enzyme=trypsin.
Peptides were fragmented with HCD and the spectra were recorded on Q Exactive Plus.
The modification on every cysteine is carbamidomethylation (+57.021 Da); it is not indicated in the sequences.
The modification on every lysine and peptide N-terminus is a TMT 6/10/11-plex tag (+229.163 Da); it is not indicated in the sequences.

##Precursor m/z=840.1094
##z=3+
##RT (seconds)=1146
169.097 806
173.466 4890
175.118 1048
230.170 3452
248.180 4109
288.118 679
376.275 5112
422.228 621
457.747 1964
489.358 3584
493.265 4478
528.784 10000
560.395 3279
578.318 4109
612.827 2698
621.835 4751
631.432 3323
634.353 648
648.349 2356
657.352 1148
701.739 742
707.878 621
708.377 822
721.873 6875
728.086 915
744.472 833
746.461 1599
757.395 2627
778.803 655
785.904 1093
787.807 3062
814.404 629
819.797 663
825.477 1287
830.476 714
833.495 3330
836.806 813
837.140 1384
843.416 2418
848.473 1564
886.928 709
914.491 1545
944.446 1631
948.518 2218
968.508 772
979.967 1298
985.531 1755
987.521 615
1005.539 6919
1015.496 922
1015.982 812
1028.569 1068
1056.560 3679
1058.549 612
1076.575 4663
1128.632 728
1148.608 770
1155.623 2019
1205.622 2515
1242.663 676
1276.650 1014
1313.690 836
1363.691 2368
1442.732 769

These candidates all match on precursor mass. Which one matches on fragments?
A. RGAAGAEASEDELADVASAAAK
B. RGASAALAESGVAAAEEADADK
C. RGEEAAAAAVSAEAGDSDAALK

C, namely RGEEAAAAAVSAEAGDSDAALK.

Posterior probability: 99%
Ions assigned: tag ion (230.170); int(SAE) (288.118); y1 (376.275); b6²⁺ (422.228); b7²⁺ (457.747); y2 (489.358); b8²⁺ (493.265); b9²⁺ (528.784); y3 (560.395); b10²⁺ (578.318); b11-H2O²⁺ (612.827); b11²⁺ (621.835); y4 (631.432); b12-H2O²⁺ (648.349); b12²⁺ (657.352); b13²⁺ (721.873); y5 (746.461); b14²⁺ (757.395); b15²⁺ (785.904); y6 (833.495); b16²⁺ (843.416); b17²⁺ (886.928); b7 (914.491); b18²⁺ (944.446); y7 (948.518); b19²⁺ (979.967); b8 (985.531); y8-H2O (987.521); y8 (1005.539); a9 (1028.569); b9 (1056.560); y9 (1076.575); b10 (1155.623); y10 (1205.622); b11 (1242.663); y11 (1276.650); b12 (1313.690); y12 (1363.691); b13 (1442.732)